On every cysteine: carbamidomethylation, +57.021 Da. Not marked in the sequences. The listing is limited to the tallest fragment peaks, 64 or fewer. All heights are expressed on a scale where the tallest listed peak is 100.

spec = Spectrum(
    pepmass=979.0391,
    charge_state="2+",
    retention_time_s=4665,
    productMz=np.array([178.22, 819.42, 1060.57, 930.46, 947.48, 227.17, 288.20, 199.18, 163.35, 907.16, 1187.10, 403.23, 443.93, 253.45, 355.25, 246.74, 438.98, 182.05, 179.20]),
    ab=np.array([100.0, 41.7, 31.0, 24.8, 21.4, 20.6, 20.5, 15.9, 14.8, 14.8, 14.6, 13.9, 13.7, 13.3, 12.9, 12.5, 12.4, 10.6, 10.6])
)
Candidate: LIISNNK(+114.04)LQSLTDDLR
How sure: high, 90%
Error: -0.2 ppm; Intensity explained: 45%; Bonds covered: 6 of 15; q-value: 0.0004; Protein: Leucine-rich repeat-containing protein 40 (LRRC40, Q9H9A6); Organism: Homo sapiens; Precursor neutral mass: 1956.064 Da; Stretches of unproven order: I3-K7, S10-D13, L15-R16
Marked peaks: a(2) (199.18); b(2) (227.17); y(2) (288.20); y(3) (403.23); y(7) (819.42); y(8)-17 (930.46); y(8) (947.48); y(9) (1060.57)

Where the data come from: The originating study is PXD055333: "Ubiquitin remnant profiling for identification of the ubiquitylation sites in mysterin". The biological source of the sample is Homo sapiens. Sample conditions: strain: HEK293T; material: cells; genotype: mysterin RZ finger mutant (H4509A) overexpression; extract: K-ε-GG ubiquitin remnant peptide enrichment. Cleaved with trypsin. Fragment spectra were generated by HCD and measured on Orbitrap Fusion Lumos.